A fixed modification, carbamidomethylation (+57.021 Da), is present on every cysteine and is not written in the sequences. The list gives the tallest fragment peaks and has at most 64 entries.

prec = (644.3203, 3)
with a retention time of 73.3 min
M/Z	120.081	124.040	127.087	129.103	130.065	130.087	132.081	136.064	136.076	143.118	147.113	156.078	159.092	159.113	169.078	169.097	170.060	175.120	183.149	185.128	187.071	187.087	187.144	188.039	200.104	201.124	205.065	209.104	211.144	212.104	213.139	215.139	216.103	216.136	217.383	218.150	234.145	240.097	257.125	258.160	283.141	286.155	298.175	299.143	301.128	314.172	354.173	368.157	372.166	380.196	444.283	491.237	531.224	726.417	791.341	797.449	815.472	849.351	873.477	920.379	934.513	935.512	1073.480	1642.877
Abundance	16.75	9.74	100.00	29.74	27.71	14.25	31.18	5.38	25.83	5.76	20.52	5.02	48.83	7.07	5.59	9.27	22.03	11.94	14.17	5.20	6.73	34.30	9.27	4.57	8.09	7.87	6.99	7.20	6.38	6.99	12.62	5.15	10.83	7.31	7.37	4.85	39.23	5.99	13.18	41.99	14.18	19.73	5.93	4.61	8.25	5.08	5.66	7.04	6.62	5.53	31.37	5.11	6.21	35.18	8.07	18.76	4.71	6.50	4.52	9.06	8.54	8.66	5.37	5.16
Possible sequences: {"VWEGAQYYHAPANPLSK": 0.90}
Modifications: none | Formula: C90H127N23O25 | Error: +0.9 ppm | Share of listed intensity explained: 44% | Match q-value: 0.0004
Assigned peaks:
129.10: y(1)-H2O
130.09: y(1)-NH3
136.08: imm. Y
147.11: y(1)
159.09: imm. W
216.14: y(2)-H2O
234.15: y(2)
257.13: internal GAQ
258.16: a(2)
283.14: internal PAN
286.16: b(2)
298.18: internal PLS
372.17: internal YHA
380.20: internal PANP
444.28: y(4)
726.42: y(7)
797.45: y(8)
934.51: y(9)
935.51: y(9) M+1

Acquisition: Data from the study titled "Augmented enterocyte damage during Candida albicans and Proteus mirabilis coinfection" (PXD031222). Organisms in this study: Candida albicans and Proteus mirabilis HI4320. Conditions of this sample: strain: HI4320; medium: KBM cell culture medium; treatment: none (unconditioned medium); time: 5 h. Protease used: trypsin. MS instrument: Q Exactive HF.